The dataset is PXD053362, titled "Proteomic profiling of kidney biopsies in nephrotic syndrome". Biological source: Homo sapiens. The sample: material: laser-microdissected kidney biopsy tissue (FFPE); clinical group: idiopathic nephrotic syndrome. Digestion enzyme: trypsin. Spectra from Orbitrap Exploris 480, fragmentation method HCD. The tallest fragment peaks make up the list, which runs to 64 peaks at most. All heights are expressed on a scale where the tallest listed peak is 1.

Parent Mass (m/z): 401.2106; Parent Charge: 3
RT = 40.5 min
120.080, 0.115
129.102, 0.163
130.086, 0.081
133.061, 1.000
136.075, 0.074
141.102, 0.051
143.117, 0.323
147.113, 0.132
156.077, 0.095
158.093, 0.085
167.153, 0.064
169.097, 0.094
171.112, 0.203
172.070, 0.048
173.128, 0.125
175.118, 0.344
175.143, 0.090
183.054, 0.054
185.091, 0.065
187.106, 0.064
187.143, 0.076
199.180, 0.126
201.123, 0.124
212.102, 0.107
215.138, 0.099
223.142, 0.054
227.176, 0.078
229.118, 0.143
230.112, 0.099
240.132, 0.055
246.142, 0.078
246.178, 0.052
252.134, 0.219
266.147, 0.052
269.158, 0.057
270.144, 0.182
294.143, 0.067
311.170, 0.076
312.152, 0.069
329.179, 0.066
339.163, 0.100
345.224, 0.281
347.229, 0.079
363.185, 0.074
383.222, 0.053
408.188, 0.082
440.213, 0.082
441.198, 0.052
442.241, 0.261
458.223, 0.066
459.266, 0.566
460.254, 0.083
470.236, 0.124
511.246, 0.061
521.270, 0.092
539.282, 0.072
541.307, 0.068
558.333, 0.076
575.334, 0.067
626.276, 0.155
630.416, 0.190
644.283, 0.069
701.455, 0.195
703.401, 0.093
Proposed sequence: QTVEADVNGLR (near certain)
Modified residues: none
Formula: C49H84N16O19
Calculated mass: 1200.6099 Da
Backbone bonds with an ion: 7 of 10
Protein match: Keratin, type I cytoskeletal 16 (KRT16, P08779)
Taxon: Homo sapiens
Neutral mass: 1200.610 Da
Residues the ladder does not order: Q1-T2, A5-D6, G9-L10
Explained peaks: 158.09 y1-NH3, 175.12 y1, 212.10 b2-H2O, 230.11 b2, 311.17 b3-H2O, 312.15 b3-NH3, 329.18 b3, 345.22 y3, 440.21 b4-H2O, 441.20 b4-NH3, 442.24 y4-NH3, 458.22 b4, 459.27 y4, 511.25 b5-H2O, 541.31 y5-NH3, 558.33 y5, 626.28 b6-H2O, 644.28 b6